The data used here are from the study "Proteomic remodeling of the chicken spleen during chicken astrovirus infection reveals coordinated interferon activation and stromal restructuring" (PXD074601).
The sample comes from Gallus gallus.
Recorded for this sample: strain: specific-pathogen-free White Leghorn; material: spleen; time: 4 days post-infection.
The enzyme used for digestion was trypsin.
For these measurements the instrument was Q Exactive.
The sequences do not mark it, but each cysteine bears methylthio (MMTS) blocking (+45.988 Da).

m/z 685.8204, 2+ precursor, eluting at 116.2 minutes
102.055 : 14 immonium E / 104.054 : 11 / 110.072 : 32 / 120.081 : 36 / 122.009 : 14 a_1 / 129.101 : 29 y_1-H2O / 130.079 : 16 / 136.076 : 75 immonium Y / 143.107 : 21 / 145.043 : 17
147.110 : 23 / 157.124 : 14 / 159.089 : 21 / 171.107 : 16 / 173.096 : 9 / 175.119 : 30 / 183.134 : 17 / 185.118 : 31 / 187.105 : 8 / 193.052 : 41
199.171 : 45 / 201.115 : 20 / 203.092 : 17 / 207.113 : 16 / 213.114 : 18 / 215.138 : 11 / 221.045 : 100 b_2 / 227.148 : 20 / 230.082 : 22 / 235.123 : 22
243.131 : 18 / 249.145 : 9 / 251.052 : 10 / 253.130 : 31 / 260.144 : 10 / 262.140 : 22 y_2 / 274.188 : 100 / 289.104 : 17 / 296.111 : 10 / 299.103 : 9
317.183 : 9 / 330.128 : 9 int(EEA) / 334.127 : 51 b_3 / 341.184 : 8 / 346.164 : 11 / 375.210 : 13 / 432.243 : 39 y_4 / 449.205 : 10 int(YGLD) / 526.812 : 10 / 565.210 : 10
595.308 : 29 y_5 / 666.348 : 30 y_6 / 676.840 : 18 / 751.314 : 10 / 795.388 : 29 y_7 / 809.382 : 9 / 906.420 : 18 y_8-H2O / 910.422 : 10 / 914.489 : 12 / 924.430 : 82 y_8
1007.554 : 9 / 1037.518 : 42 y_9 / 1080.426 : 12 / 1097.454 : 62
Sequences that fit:
- CALIEEAYGLDK, probability 99%
Formula: C59H95N13O20S2 | Precursor error: +0.3 ppm | Matched intensity: 38% | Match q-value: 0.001 | Precursor neutral mass: 1369.626 Da | Termini: one end was not made by the enzyme